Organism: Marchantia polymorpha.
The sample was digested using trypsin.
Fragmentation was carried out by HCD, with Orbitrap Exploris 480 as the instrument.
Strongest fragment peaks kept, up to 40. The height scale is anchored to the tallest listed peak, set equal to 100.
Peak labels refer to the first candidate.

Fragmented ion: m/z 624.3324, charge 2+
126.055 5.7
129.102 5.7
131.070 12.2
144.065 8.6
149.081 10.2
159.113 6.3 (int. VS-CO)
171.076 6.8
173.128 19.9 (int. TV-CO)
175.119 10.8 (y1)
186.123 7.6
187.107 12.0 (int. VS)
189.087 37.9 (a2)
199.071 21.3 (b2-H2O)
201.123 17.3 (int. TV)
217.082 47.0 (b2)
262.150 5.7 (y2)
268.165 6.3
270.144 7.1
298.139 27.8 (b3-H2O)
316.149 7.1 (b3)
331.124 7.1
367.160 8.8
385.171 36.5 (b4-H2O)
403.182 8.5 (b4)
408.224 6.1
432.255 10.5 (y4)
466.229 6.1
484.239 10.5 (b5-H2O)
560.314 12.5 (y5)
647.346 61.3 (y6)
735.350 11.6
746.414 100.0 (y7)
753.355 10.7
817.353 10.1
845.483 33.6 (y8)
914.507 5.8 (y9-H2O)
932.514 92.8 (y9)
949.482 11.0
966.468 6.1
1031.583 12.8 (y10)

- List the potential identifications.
  - DTVSVVSQGLSR (0.99)

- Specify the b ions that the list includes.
  b2, b3 and b4.